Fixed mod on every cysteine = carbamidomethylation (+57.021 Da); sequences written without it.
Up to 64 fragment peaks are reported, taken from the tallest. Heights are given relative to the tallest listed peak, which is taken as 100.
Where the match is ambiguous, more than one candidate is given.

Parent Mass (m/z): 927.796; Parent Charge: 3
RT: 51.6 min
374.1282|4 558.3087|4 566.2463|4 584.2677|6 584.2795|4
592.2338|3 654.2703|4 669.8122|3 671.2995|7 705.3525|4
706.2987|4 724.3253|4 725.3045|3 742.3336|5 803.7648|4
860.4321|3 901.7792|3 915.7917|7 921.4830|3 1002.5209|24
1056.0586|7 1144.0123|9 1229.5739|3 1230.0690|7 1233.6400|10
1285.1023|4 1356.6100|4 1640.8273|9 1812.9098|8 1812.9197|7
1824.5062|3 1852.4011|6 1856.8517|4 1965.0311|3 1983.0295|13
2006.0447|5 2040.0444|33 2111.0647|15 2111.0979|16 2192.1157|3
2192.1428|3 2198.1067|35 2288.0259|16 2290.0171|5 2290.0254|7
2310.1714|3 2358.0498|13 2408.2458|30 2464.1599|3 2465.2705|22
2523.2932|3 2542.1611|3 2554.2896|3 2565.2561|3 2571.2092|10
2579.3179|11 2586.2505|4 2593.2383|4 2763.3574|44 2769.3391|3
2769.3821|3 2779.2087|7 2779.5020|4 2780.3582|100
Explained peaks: 705.35 = y6 | 1002.52 = y9 +PLS | 558.31 = y10++ +I | 1640.83 = y15 | 1812.91 = y17 +TA | 1983.03 = y19 +GI | 2040.04 = y20 +G | 2111.06 = y21 +A | 2198.11 = y22 +S | 2408.25 = y24 +PI | 2465.27 = y25 +G | 2579.32 = y26 +N | 374.13 = b4 | 584.27 = b6 +PI | 671.30 = b7 +S | 742.33 = b8 +A | 654.27 = b7-NH3 | 724.33 = b8-H2O | 725.30 = b8-NH3
Peptide call: DSNGPISAGGITAGASYFIPLSSEGERK
Assignment confidence: very likely
Mods: none
Monoisotopic mass: 2780.3617 Da
Share of listed intensity explained: 39%
Bonds covered: 12 of 27
Observed mass: 2780.366 Da

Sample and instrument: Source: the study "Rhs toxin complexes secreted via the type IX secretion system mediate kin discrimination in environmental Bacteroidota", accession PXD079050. The sample comes from Chryseobacterium nematophagum. Sample details: material: culture supernatant (secreted proteins); time: overnight culture; extract: TCA precipitation. Digestion: trypsin. These spectra were measured on timsTOF HT.